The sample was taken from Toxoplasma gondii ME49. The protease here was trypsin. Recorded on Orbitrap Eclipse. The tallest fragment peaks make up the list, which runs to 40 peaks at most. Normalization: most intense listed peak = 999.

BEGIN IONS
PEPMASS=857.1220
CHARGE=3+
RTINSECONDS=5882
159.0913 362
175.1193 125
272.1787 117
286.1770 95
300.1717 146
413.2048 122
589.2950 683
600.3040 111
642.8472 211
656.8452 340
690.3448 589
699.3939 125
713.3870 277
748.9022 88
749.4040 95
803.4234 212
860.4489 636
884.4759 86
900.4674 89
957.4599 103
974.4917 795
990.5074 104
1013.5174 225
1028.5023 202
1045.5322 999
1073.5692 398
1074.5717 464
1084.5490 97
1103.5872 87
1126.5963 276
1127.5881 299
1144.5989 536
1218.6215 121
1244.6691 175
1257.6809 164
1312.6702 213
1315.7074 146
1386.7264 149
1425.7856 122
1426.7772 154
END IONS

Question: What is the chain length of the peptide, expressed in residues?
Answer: Its length is 23 residues.

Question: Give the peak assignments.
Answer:
175.1193 → y1
589.2950 → y5
690.3448 → y6
803.4234 → y7
860.4489 → y8
974.4917 → y9
1045.5322 → y10
1144.5989 → y11
1257.6809 → y12
413.2048 → b4
884.4759 → b8
1013.5174 → b9
1126.5963 → b10
1312.6702 → b11
656.8452 → b11^2
713.3870 → b12^2
957.4599 → y9-NH3
1028.5023 → y10-NH3
272.1787 → internal LW-CO
300.1717 → internal LW
159.0913 → immonium W

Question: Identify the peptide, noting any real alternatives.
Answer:
#1 IPSDITKEELWLVANGLTPTSER (confident)

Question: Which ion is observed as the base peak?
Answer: m/z 1045.5322, ion y10, the last 10 residues (ANGLTPTSER), charge 1+.

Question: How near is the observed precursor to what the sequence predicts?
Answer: The mass error is +0.2 ppm, as the calculated m/z is 857.1218.

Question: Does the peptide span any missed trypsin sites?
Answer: Missed sites: 1, after K7.